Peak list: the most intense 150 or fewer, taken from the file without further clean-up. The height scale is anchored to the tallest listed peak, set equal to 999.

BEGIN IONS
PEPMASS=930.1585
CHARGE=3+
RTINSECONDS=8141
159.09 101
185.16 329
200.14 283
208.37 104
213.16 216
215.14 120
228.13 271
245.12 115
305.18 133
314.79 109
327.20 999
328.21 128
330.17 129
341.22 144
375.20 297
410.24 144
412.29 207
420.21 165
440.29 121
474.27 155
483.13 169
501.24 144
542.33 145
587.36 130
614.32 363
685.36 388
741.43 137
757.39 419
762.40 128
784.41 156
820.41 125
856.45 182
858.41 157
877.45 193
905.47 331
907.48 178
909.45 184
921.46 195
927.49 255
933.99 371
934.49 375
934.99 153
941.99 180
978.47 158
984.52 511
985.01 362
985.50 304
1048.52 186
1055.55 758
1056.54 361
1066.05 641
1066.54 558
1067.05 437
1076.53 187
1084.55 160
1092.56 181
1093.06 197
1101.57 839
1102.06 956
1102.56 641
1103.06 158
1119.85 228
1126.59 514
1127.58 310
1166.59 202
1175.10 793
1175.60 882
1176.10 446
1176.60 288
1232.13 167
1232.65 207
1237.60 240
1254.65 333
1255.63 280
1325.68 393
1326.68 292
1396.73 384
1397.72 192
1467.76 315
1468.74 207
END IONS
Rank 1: VLNLFAYTGGATLAAAQAGAAVTHVDASK
How sure: confident, 99%
Modified residues: none
Calculated mass: 2787.4555 Da
Source protein: S-adenosylmethionine-dependent methyltransferase domain-containing protein (CLOSTASPAR_00993, C0CVJ0)
Species: [Clostridium] asparagiforme
Stretches of unproven order: V1-L2, G10-L13, G19-A20, T23-V25, A27-K29
Labelled peaks:
305.18 → y3
420.21 → y4
757.39 → y7
856.45 → y8
927.49 → y9
1055.55 → y11
1126.59 → y12
1254.65 → y13
1325.68 → y14
1396.73 → y15
1467.76 → y16
905.47 → y20^2
933.99 → y21^2
984.52 → y22^2
1066.05 → y23^2
1101.57 → y24^2
1175.10 → y25^2
213.16 → b2
327.20 → b3
440.29 → b4
587.36 → b5
1237.60 → y13-17
1092.56 → y24-18^2
1166.59 → y25-17^2
185.16 → a2
412.29 → a4
200.14 → internal LN-28
215.14 → internal TL
228.13 → internal LN
341.22 → internal LNL
375.20 → internal NLF
328.21 → b3 iso1
934.49 → y21^2 iso1
934.99 → y21^2 iso2
1066.54 → y23^2 iso1
1067.05 → y23^2 iso2
1093.06 → y24-18^2 iso1
1102.06 → y24^2 iso1
1102.56 → y24^2 iso2
1103.06 → y24^2 iso3
1127.58 → y12 iso1
1175.60 → y25^2 iso1
1176.10 → y25^2 iso2
1176.60 → y25^2 iso3
1326.68 → y14 iso1
1397.72 → y15 iso1

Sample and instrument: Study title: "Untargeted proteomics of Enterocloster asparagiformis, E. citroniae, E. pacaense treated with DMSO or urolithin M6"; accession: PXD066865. Experimental condition: material: cell lysate; treatment: vehicle (DMSO); time: 4 h. The protease used was trypsin. The instrument used was Orbitrap Fusion.